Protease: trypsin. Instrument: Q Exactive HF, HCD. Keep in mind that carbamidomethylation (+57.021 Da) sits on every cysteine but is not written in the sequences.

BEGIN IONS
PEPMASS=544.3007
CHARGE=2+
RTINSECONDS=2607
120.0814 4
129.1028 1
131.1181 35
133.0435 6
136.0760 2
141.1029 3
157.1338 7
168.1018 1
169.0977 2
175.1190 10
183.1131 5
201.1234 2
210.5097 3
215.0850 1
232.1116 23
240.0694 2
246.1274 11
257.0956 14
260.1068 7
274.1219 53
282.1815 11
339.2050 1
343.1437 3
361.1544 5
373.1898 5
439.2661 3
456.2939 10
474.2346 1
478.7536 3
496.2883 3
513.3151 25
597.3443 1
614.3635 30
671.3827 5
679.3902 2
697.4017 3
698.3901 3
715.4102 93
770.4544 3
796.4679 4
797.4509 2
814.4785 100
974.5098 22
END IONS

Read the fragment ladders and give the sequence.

Precursor m/z 544.3007, charge 2+, neutral mass 1086.587 Da.

Start at 19.018 (water plus a proton) and follow the y series from the C-terminus:
y1 175.1190: +156.1012 = R
y ion 456.2939: +281.1749 = a gap (residues unknown)
y ion 513.3151: +57.0212 = G
y ion 614.3635: +101.0484 = T
y ion 715.4102: +101.0467 = T
y ion 814.4785: +99.0683 = V
y ion 974.5098: +160.0313 = C(+57.02)
From: last y ion; to: whole peptide (MH+); difference: 113.08 = L/I

Series: b; read from: N-terminus; start: a proton (1.007):
b2 274.1219: +273.1146 = perhaps C(+57.02) + L/I, or S + W (order unknown)
b3 373.1898: +99.0679 = V
b4 474.2346: +101.0448 = T

The steps fix LCVTTG<gap 281.1749>R, where a mass stands for residues that they leave open. Read L as L or I.

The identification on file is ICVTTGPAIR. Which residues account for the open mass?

- PAI: calculated 281.174, observed 281.1749
Whole peptide: calculated 1086.586 Da, measured 1086.587.

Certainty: 99%
Peak assignments: y8 = 814.4785 | y7 = 715.4102 | b2 = 274.1219 | y6 = 614.3635 | y5 = 513.3151 | int CV-CO = 232.1116 | y9 = 974.5098 | a2 = 246.1274 | int PAI = 282.1815 | y1 = 175.1190 | y4 = 456.2939 | int CV = 260.1068 | imm. C(cam) = 133.0435 | b3 = 373.1898 | int VT-H2O = 183.1131 | int CVT = 361.1544 | y8-H2O = 796.4679 | int CVT-H2O = 343.1437 | y4-NH3 = 439.2661 | y5-NH3 = 496.2883 | y9-H2O++ = 478.7536 | y7-H2O = 697.4017 | int PA-CO = 141.1029 | y7-NH3 = 698.3901 | int PA = 169.0977 | int VT = 201.1234 | y8-NH3 = 797.4509 | b4 = 474.2346 | int GPAI = 339.2050